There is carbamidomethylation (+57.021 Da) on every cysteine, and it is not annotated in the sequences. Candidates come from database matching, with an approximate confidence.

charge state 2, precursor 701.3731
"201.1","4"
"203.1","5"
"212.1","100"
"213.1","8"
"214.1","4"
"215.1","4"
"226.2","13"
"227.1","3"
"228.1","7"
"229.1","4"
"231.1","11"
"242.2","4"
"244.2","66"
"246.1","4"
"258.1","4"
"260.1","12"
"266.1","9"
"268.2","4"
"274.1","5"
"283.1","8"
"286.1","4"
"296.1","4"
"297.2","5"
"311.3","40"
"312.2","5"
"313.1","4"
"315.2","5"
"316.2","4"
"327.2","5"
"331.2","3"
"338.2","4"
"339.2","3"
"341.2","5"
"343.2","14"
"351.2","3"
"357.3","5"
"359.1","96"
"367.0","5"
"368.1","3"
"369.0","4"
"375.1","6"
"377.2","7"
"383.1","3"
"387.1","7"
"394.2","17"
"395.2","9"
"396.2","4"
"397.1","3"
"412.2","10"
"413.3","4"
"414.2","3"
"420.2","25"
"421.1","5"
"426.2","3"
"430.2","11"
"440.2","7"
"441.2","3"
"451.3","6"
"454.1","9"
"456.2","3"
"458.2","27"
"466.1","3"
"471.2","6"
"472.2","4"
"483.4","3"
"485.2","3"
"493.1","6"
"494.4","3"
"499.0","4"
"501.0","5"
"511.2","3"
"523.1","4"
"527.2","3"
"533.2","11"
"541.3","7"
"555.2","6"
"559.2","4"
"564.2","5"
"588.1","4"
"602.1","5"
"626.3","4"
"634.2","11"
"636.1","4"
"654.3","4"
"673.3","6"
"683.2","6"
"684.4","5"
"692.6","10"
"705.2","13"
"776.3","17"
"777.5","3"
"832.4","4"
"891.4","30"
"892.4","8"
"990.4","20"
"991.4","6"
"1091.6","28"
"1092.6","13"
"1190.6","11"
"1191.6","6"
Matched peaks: 260.1 (y2+ +LK) | 420.2 (y3+ +C) | 533.2 (y4+ +L) | 634.2 (y5+ +T) | 705.2 (y6+ +A) | 776.3 (y7+ +A) | 891.4 (y8+ +D) | 990.4 (y9+ +V) | 1091.6 (y10+ +T) | 1190.6 (y11+ +V) | 212.1 (b2+ +PN) | 311.3 (b3+ +V) | 412.2 (b4+ +T) | 511.2 (b5+ +V) | 626.3 (b6+ +D) | 242.2 (y2-H2O+) | 394.2 (b4-H2O+) | 493.1 (b5-H2O+) | 283.1 (a3+) | 692.6 (parent-H2O++) | 413.3 (b4+ isotope) | 421.1 (y3+ isotope) | 892.4 (y8+ isotope) | 991.4 (y9+ isotope) | 1092.6 (y10+ isotope) | 1191.6 (y11+ isotope)
ID: PNVTVDAATLCLK (very strong)
Mods: only the fixed ones
Chemical formula: C60H104N16O20S
Calculated mass: 1400.7334 Da
Explained intensity: 43%
Bonds covered: 10 of 12
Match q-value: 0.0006
From protein: Gamma-glutamyl phosphate reductase (proA, P39821)
Order not fixed by the main ion series: P1-N2, L12-K13

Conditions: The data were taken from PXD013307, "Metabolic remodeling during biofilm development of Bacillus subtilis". The sample comes from Bacillus subtilis subsp. subtilis NCIB 3610 = ATCC 6051 = DSM 10. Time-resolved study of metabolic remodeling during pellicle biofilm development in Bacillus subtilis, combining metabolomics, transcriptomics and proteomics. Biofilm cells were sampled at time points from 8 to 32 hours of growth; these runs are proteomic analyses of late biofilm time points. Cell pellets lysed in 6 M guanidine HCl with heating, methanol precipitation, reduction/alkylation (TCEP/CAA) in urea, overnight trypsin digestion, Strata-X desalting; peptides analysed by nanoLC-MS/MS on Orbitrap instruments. Sample conditions: strain: NCIB 3610; material: pellicle biofilm cells; time: 28 h. Proteins were proteolysed with trypsin. Fragment ions were generated by HCD. Fragments were measured at unit resolution, so match them within 0.5 m/z.